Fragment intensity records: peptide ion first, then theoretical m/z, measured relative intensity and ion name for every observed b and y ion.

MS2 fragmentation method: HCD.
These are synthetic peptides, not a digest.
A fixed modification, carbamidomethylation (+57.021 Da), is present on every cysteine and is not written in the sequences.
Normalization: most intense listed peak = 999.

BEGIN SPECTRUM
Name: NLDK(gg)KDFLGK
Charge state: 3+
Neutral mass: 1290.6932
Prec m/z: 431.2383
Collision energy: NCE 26
m/z & I(rel) & assignment \\
147.113 & 60 & y(1) \\
204.134 & 180 & y(2) \\
228.134 & 130 & b(2) \\
317.218 & 100 & y(3) \\
343.161 & 30 & b(3) \\
354.208 & 30 & y(6)^2 \\
464.287 & 120 & y(4) \\
475.277 & 270 & y(7)^2 \\
532.790 & 999 & y(8)^2 \\
579.314 & 150 & y(5) \\
589.332 & 639 & y(9)^2 \\
707.409 & 50 & y(6) \\
END SPECTRUM

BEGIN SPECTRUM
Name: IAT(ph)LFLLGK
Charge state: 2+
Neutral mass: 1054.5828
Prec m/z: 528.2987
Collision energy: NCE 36
m/z & I(rel) & assignment \\
147.113 & 220 & y(1) \\
185.128 & 509 & b(2) \\
204.134 & 879 & y(2) \\
317.218 & 909 & y(3) \\
366.142 & 200 & b(3) \\
430.302 & 709 & y(4) \\
577.371 & 999 & y(5) \\
690.455 & 440 & y(6) \\
942.506 & 50 & y(8) \\
END SPECTRUM

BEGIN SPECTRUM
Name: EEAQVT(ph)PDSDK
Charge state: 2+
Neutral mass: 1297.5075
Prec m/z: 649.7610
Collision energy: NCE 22
m/z & I(rel) & assignment \\
147.113 & 50 & y(1) \\
259.092 & 270 & b(2) \\
262.140 & 40 & y(2) \\
330.130 & 130 & b(3) \\
349.172 & 90 & y(3) \\
458.188 & 120 & b(4) \\
485.200 & 220 & y(8)^2 \\
520.718 & 440 & y(9)^2 \\
557.257 & 200 & b(5) \\
561.251 & 629 & y(5) \\
742.266 & 999 & y(6) \\
841.334 & 779 & y(7) \\
969.392 & 80 & y(8) \\
1040.430 & 440 & y(9) \\
END SPECTRUM

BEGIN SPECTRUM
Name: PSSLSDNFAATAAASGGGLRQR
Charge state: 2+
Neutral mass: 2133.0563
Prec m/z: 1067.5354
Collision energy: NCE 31
m/z & I(rel) & assignment \\
175.119 & 100 & y(1) \\
272.124 & 30 & b(3) \\
303.178 & 30 & y(2) \\
587.267 & 40 & b(6) \\
717.384 & 40 & y(15)^2 \\
774.406 & 999 & y(16)^2 \\
831.919 & 20 & y(17)^2 \\
848.378 & 30 & b(8) \\
875.435 & 20 & y(18)^2 \\
919.416 & 20 & b(9) \\
931.977 & 30 & y(19)^2 \\
975.493 & 40 & y(20)^2 \\
990.453 & 30 & b(10) \\
1019.009 & 20 & y(21)^2 \\
1144.618 & 30 & y(12) \\
1215.655 & 20 & y(13) \\
1286.692 & 30 & y(14) \\
1662.831 & 20 & y(17) \\
END SPECTRUM

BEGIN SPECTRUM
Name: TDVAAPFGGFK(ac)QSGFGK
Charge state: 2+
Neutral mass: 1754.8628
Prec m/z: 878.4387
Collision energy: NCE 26
m/z & I(rel) & assignment \\
204.134 & 40 & y(2) \\
217.082 & 50 & b(2) \\
316.150 & 160 & b(3) \\
351.203 & 10 & y(3) \\
387.187 & 190 & b(4) \\
408.224 & 20 & y(4) \\
458.225 & 210 & b(5) \\
495.256 & 50 & y(5) \\
601.304 & 10 & y(11)^2 \\
623.315 & 40 & y(6) \\
649.830 & 569 & y(12)^2 \\
685.349 & 170 & y(13)^2 \\
702.346 & 10 & b(7) \\
720.867 & 10 & y(14)^2 \\
759.367 & 10 & b(8) \\
770.401 & 10 & y(15)^2 \\
793.420 & 40 & y(7) \\
940.489 & 20 & y(8) \\
997.510 & 60 & y(9) \\
1054.532 & 140 & y(10) \\
1201.600 & 60 & y(11) \\
1298.653 & 999 & y(12) \\
1369.690 & 120 & y(13) \\
1440.727 & 40 & y(14) \\
END SPECTRUM

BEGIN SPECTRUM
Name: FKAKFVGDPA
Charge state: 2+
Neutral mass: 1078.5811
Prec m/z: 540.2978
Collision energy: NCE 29
m/z & I(rel) & assignment \\
187.108 & 999 & y(2) \\
276.171 & 110 & b(2) \\
302.135 & 40 & y(3) \\
347.208 & 30 & b(3) \\
359.156 & 10 & y(4) \\
389.734 & 20 & b(7)^2 \\
447.248 & 80 & b(8)^2 \\
466.764 & 60 & y(9)^2 \\
475.303 & 50 & b(4) \\
495.774 & 20 & b(9)^2 \\
605.293 & 20 & y(6) \\
622.371 & 30 & b(5) \\
721.440 & 90 & b(6) \\
733.388 & 40 & y(7) \\
778.461 & 60 & b(7) \\
804.425 & 260 & y(8) \\
893.488 & 519 & b(8) \\
932.520 & 20 & y(9) \\
END SPECTRUM

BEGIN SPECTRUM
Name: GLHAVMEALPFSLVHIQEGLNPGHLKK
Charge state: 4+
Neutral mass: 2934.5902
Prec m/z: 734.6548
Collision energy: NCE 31
m/z & I(rel) & assignment \\
147.113 & 80 & y(1) \\
171.113 & 50 & b(2) \\
275.208 & 40 & y(2) \\
308.172 & 120 & b(3) \\
340.216 & 50 & y(6)^2 \\
369.684 & 20 & b(7)^2 \\
379.209 & 150 & b(4) \\
388.292 & 30 & y(3) \\
397.238 & 20 & y(7)^2 \\
405.202 & 170 & b(8)^2 \\
461.744 & 50 & b(9)^2 \\
478.277 & 180 & b(5) \\
510.271 & 20 & b(10)^2 \\
525.351 & 20 & y(4) \\
582.372 & 10 & y(5) \\
609.318 & 120 & b(6) \\
610.841 & 10 & y(11)^2 \\
615.334 & 10 & b(17)^3 \\
667.383 & 50 & y(12)^2 \\
672.046 & 509 & y(18)^3 \\
679.425 & 220 & y(6) \\
709.741 & 20 & y(19)^3 \\
735.912 & 160 & y(13)^2 \\
738.360 & 240 & b(7) \\
776.434 & 10 & y(21)^3 \\
785.447 & 90 & y(14)^2 \\
793.468 & 90 & y(7) \\
809.397 & 959 & b(8) \\
841.989 & 40 & y(15)^2 \\
885.505 & 260 & y(16)^2 \\
922.482 & 330 & b(9) \\
959.039 & 210 & y(17)^2 \\
963.573 & 50 & y(9) \\
1007.565 & 999 & y(18)^2 \\
1015.530 & 50 & b(19)^2 \\
1064.107 & 20 & y(19)^2 \\
1092.616 & 50 & y(10) \\
1099.626 & 30 & y(20)^2 \\
1220.675 & 50 & y(11) \\
1333.759 & 60 & y(12) \\
1470.818 & 40 & y(13) \\
END SPECTRUM

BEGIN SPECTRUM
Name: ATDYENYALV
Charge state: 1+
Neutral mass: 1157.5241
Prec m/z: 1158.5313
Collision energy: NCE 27
m/z & I(rel) & assignment \\
451.182 & 110 & b(4) \\
580.225 & 180 & b(5) \\
694.268 & 320 & b(6) \\
857.331 & 979 & b(7) \\
928.368 & 999 & b(8) \\
1041.452 & 609 & b(9) \\
END SPECTRUM

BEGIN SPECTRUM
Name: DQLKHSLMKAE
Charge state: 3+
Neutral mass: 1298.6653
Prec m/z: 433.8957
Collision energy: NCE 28
m/z & I(rel) & assignment \\
148.060 & 561 & y(1) \\
219.098 & 245 & y(2) \\
244.093 & 683 & b(2) \\
296.162 & 18 & y(5)^2 \\
311.669 & 228 & b(5)^2 \\
339.678 & 70 & y(6)^2 \\
347.193 & 263 & y(3) \\
355.185 & 175 & b(6)^2 \\
357.177 & 88 & b(3) \\
408.208 & 561 & y(7)^2 \\
411.727 & 53 & b(7)^2 \\
472.255 & 350 & y(8)^2 \\
477.247 & 53 & b(8)^2 \\
478.233 & 666 & y(4) \\
485.272 & 18 & b(4) \\
528.797 & 999 & y(9)^2 \\
541.295 & 88 & b(9)^2 \\
576.813 & 123 & b(10)^2 \\
591.317 & 193 & y(5) \\
592.826 & 35 & y(10)^2 \\
622.331 & 53 & b(5) \\
678.349 & 298 & y(6) \\
709.363 & 53 & b(6) \\
815.408 & 193 & y(7) \\
822.447 & 18 & b(7) \\
953.487 & 35 & b(8) \\
END SPECTRUM

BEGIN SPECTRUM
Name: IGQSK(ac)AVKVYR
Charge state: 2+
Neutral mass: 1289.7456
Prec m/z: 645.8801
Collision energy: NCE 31
m/z & I(rel) & assignment \\
171.113 & 50 & b(2) \\
175.119 & 170 & y(1) \\
299.171 & 140 & b(3) \\
338.182 & 180 & y(2) \\
386.203 & 60 & b(4) \\
437.251 & 180 & y(3) \\
453.282 & 90 & y(7)^2 \\
496.798 & 290 & y(8)^2 \\
556.309 & 30 & b(5) \\
560.827 & 230 & y(9)^2 \\
565.346 & 360 & y(4) \\
589.338 & 999 & y(10)^2 \\
627.346 & 60 & b(6) \\
664.414 & 280 & y(5) \\
726.414 & 30 & b(7) \\
735.451 & 559 & y(6) \\
854.509 & 10 & b(8) \\
905.557 & 300 & y(7) \\
953.578 & 50 & b(9) \\
992.589 & 609 & y(8) \\
1116.641 & 30 & b(10) \\
1120.647 & 60 & y(9) \\
1177.669 & 110 & y(10) \\
END SPECTRUM

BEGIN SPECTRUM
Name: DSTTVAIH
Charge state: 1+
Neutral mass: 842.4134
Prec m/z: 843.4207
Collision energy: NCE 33
m/z & I(rel) & assignment \\
156.077 & 999 & y(1) \\
203.066 & 40 & b(2) \\
269.161 & 420 & y(2) \\
304.114 & 20 & b(3) \\
340.198 & 380 & y(3) \\
405.162 & 120 & b(4) \\
439.266 & 90 & y(4) \\
504.230 & 150 & b(5) \\
540.314 & 30 & y(5) \\
575.267 & 260 & b(6) \\
688.351 & 30 & b(7) \\
728.394 & 20 & y(7) \\
END SPECTRUM

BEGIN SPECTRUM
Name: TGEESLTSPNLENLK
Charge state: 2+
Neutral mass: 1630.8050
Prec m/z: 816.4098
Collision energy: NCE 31
m/z & I(rel) & assignment \\
147.113 & 90 & y(1) \\
159.076 & 320 & b(2) \\
260.197 & 60 & y(2) \\
288.119 & 460 & b(3) \\
374.240 & 240 & y(3) \\
417.162 & 230 & b(4) \\
503.282 & 210 & y(4) \\
504.194 & 140 & b(5) \\
616.366 & 110 & y(5) \\
617.278 & 60 & b(6) \\
718.325 & 40 & b(7) \\
730.409 & 60 & y(6) \\
737.375 & 10 & y(13)^2 \\
805.357 & 10 & b(8) \\
827.462 & 919 & y(7) \\
914.494 & 739 & y(8) \\
1015.542 & 999 & y(9) \\
1128.626 & 260 & y(10) \\
1215.658 & 300 & y(11) \\
1344.701 & 80 & y(12) \\
END SPECTRUM